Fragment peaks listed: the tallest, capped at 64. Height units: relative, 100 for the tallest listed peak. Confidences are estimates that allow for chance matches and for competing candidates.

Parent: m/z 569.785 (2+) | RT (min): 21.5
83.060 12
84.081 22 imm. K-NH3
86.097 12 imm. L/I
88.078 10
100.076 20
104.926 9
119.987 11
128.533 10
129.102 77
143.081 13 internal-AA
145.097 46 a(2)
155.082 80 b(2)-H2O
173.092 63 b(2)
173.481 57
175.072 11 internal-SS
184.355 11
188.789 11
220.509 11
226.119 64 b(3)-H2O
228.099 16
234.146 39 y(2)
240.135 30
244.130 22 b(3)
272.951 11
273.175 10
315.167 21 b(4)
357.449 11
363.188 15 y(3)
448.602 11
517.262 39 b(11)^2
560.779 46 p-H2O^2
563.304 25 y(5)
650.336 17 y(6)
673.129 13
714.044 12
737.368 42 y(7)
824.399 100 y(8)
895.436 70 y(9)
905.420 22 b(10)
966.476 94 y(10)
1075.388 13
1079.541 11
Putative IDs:
#1 ATAASSSSLEKS	99%
Formula: C45H79N13O21
Monoisotopic mass: 1137.5513 Da
Matched intensity: 70%
Bond coverage: 9 of 11
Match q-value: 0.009
Observed mass: 1137.555 Da

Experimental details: The sample derives from Homo sapiens. The study characterises the HLA class I immunopeptidome of an Ewing sarcoma cell line expressing HLA-A*02:01 to find presented epitopes of the tumour-associated antigen LOXHD1. Cells were analysed before and after interferon gamma exposure, and the eluted peptides were fractionated into pools before LC-MS. Experimental condition: run type: fraction series; strain: SK-N-MC expressing HLA-A*02:01; material: cells; health: Ewing sarcoma; treatment: interferon gamma; dose: 100 IU/mL; time: 24 h; extract: HLA class I peptides (bb7.2 immunoprecipitation); fraction: 7. Which protease was used? None; the peptides were measured undigested. Peptides were fragmented with HCD and the spectra were recorded on Orbitrap Fusion.